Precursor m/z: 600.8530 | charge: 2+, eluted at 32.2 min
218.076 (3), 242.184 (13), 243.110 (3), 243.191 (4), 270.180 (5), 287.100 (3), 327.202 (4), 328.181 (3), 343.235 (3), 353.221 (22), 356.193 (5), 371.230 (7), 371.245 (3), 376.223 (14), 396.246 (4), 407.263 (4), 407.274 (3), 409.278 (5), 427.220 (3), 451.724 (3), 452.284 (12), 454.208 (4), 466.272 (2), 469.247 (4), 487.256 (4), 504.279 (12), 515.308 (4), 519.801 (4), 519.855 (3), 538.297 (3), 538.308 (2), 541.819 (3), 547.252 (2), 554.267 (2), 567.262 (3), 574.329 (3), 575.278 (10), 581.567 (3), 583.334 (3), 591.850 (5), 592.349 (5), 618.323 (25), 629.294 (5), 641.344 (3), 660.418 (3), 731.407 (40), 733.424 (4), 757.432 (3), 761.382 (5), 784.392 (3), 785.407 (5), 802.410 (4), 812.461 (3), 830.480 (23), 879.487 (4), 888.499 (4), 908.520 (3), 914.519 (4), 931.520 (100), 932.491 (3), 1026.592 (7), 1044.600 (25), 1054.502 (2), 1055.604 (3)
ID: [Carbamidomethyl]-VLTVINQTQK
Confidence in the match: 80%
Peaks accounted for: 376.223: y3, 504.279: y4, 618.323: y5, 731.407: y6, 830.480: y7, 931.520: y8, 466.272: y8^2, 1044.600: y9, 270.180: b2, 371.230: b3, 487.256: y4-NH3, 812.461: y7-H2O, 1026.592: y9-H2O, 353.221: b3-H2O, 452.284: b4-H2O, 908.520: b8-H2O, 242.184: a2, 343.235: a3, 591.850: p-H2O^2, 592.349: p-NH3^2, 243.110: int(NQ), 327.202: int(VIN), 356.193: int(INQ)

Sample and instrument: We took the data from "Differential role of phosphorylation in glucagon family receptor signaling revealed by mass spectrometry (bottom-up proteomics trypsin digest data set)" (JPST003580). Sample: Homo sapiens. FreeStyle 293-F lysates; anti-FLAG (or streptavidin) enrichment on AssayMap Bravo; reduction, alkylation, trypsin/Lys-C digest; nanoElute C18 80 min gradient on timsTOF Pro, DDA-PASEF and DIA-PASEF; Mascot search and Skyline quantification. Sample details: strain: FreeStyle 293-F; material: cells; treatment: glucagon (1-29); dose: 1 µM; time: 10 min. The proteins underwent trypsin digestion.